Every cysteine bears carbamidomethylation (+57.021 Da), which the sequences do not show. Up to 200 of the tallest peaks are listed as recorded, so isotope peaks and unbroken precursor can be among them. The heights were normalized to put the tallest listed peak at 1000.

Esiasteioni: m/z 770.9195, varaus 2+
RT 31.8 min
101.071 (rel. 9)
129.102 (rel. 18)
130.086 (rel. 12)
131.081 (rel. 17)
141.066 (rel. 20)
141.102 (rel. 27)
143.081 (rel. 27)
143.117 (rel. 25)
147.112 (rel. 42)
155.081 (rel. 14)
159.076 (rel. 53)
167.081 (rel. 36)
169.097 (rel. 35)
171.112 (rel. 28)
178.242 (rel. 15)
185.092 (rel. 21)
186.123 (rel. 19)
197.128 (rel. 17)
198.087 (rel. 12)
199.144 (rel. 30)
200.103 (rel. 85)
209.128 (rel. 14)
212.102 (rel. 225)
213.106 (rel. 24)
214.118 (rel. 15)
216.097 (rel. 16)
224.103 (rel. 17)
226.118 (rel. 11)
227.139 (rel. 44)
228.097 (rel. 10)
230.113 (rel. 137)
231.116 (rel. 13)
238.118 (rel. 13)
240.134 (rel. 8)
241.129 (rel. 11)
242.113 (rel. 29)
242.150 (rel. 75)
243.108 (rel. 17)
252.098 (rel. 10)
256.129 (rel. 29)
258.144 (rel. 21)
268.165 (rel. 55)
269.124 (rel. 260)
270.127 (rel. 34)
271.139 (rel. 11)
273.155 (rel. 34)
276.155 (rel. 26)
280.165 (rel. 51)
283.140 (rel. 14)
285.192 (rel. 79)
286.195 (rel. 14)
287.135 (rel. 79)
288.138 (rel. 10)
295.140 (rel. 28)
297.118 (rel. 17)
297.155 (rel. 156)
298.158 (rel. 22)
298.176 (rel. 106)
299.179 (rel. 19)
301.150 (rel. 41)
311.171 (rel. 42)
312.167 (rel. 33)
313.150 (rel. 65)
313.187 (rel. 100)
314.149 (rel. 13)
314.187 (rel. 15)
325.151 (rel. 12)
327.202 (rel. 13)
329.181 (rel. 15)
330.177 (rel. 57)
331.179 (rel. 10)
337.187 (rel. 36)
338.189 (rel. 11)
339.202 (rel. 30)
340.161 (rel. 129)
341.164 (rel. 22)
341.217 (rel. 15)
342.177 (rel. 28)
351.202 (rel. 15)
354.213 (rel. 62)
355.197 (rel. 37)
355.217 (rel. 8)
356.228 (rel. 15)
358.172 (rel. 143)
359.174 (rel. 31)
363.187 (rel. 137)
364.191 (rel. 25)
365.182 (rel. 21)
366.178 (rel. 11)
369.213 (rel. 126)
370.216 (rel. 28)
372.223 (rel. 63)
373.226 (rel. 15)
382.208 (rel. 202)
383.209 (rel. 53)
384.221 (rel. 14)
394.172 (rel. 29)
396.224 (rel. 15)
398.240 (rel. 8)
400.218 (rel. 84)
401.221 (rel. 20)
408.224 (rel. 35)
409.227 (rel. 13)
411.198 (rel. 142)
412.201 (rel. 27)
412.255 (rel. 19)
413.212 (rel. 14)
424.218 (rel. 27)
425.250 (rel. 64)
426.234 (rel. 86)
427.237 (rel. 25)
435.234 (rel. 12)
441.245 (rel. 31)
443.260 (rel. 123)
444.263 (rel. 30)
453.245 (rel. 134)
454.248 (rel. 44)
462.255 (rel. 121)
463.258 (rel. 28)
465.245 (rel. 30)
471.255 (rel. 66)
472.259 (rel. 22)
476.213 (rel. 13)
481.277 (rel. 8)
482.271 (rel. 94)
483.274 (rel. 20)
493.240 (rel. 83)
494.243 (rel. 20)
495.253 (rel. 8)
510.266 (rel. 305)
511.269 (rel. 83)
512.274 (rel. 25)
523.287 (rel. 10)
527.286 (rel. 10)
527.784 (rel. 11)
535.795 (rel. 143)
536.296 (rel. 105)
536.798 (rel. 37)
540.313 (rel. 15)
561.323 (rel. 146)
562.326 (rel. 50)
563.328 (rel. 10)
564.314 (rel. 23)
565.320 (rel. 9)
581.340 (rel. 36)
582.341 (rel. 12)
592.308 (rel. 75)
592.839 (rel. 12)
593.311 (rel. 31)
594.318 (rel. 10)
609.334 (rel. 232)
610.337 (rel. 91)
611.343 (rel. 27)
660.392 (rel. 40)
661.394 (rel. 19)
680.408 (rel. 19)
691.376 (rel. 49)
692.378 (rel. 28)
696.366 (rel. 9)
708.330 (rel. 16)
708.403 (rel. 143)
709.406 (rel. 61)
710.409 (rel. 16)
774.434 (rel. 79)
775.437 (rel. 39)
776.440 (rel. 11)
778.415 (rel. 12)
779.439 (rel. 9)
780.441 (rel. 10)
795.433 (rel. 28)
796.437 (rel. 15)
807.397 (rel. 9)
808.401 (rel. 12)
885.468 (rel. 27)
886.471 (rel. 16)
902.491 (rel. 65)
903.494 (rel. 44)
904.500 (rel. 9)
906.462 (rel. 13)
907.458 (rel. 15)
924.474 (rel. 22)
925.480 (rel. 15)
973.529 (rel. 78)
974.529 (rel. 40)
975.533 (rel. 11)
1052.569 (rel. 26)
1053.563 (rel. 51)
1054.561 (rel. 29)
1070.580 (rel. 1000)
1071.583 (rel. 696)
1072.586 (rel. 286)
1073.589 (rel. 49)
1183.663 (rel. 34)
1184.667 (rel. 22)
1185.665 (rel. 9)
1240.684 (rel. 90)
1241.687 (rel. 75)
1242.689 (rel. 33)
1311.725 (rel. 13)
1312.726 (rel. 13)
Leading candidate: ASAAGLPAQNVVVSEK - 0.99
Molecular formula: C66H113N19O23
Precursor error: -0.8 ppm
Cleavages seen: 14 of 15
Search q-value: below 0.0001
Observed mass: 1539.824 Da
Residues the ladder does not order: A1-S2
Ion assignments: imm Q 101.071, y1-H2O 129.102, y1-NH3 130.086, a2 131.081, b2-H2O 141.066, int(PA-CO) 141.102, int(AA) 143.081, int(GL-CO) 143.117, y1 147.112, b2 159.076, int(PA) 169.097, int(GL) 171.112, int(NV-CO) 186.123, int(VV) 199.144, int(AQ) 200.103, b3-H2O 212.102, b3-H2O M+1 213.106, int(NV) 214.118, b3 230.113, b3 M+1 231.116, int(AGL) 242.150, int(QN) 243.108, y2-H2O 258.144, int(GLP) 268.165, a4 273.155, y2 276.155, b4-H2O 283.140, int(SAAG) 287.135, int(SAAG) M+1 288.138, int(PAQ) 297.155, int(PAQ) M+1 298.158, b4 301.150, int(NVV) 313.187, int(NVV) M+1 314.187, a5 330.177, a5 M+1 331.179, int(AGLP) 339.202, b5-H2O 340.161, b5-H2O M+1 341.164, int(QNV) 342.177, b5 358.172, b5 M+1 359.174, y3 363.187, y3 M+1 364.191, int(PAQN) 411.198, int(PAQN) M+1 412.201, int(NVVV) 412.255, int(AQNV) 413.212, int(QNVV) 441.245, a6 443.260, a6 M+1 444.263, b6-H2O 453.245, b6-H2O M+1 454.248, y4 462.255, y4 M+1 463.258, b6 471.255, b6 M+1 472.259, int(PAQNV) 510.266, int(PAQNV) M+1 511.269, int(PAQNV) M+2 512.274, y10-NH3 2+ 527.286, y10-NH3 2+ M+1 527.784, y10 2+ 535.795, y10 2+ M+1 536.296, y10 2+ M+2 536.798, y5 561.323, y5 M+1 562.326, y5 M+2 563.328, int(PAQNVV) 609.334, int(PAQNVV) M+1 610.337, int(PAQNVV) M+2 611.343, y6 660.392, y6 M+1 661.394, y7 774.434, y7 M+1 775.437, y7 M+2 776.440, y8-NH3 885.468, y8-NH3 M+1 886.471, y8 902.491, y8 M+1 903.494, y8 M+2 904.500, y9 973.529, y9 M+1 974.529, y9 M+2 975.533, y10-H2O 1052.569, y10-NH3 1053.563, y10-NH3 M+1 1054.561, y10 1070.580, y10 M+1 1071.583, y10 M+2 1072.586, y10 M+3 1073.589, y11 1183.663, y11 M+1 1184.667, y11 M+2 1185.665, y12 1240.684, y12 M+1 1241.687, y12 M+2 1242.689, y13 1311.725, y13 M+1 1312.726

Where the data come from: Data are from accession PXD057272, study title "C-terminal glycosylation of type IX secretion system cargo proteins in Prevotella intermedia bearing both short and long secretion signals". Source species: Prevotella intermedia ATCC 25611 = DSM 20706. Recorded for this sample: strain: ATCC 25611; medium: brain-heart infusion and tryptic soy broth with hemin, vitamin K and cysteine; time: 24 h growth. Proteins were proteolysed with trypsin. Spectra from Orbitrap Fusion Lumos.